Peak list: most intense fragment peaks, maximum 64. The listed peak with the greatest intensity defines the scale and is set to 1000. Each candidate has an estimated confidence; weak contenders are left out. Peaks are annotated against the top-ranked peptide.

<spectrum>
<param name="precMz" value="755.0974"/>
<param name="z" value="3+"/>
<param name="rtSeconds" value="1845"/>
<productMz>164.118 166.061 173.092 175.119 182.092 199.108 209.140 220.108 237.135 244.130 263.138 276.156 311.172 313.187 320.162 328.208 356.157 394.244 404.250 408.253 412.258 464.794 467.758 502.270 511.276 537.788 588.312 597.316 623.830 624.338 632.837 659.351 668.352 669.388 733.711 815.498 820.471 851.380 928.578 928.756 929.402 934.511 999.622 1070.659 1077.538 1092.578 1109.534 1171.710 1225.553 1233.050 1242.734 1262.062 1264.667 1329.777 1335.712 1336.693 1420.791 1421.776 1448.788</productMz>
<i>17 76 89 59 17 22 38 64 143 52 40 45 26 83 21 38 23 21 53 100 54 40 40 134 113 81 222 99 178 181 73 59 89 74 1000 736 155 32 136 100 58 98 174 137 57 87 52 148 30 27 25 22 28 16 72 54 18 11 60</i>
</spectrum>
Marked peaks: 276.156 (y2 +EK), 404.250 (y3 +K), 815.498 (y7), 408.253 (y7 2+), 928.578 (y8 +L), 464.794 (y8 2+), 999.622 (y9 +A), 1070.659 (y10 +A), 1171.710 (y11 +T), 1242.734 (y12 +A), 1329.777 (y13 +S), 173.092 (b2 +AT), 820.471 (b8), 934.511 (b9 +N), 467.758 (b9 2+), 511.276 (b10 2+ +S), 1092.578 (b11 +A), 597.316 (b12 2+ +T), 1264.667 (b13 +A), 632.837 (b13 2+), 1335.712 (b14 +A), 668.352 (b14 2+), 1448.788 (b15 +L), 502.270 (b10-H2O 2+), 537.788 (b11-H2O 2+), 588.312 (b12-H2O 2+), 623.830 (b13-H2O 2+), 659.351 (b14-H2O 2+), 1420.791 (a15), 199.108 (int. TP), 244.130 (int. ATA), 311.172 (int. PVN), 313.187 (int. PSK), 412.258 (int. PSKV), 624.338 (b13-H2O 2+ isotope)
Proposed peptides:
1. ATPRPTPVNSATAALPSKVKEK (99%)
Formula: C99H171N29O31
Precursor error: +0.3 ppm
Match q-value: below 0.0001
From protein: Treacle protein (Tcof1, O08784)
Species: Mus musculus
Order taken from the database: A1-T2, P3-V8, P16-V19, E21-K22

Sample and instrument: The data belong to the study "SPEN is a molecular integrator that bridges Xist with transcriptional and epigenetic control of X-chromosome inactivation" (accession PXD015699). Sample species: Mus musculus. Experimental condition: material: nuclear extract; extract: GFP-trap immunoprecipitate. Proteolytic enzyme: trypsin. Note that the data were acquired on Q Exactive HF-X with HCD fragmentation.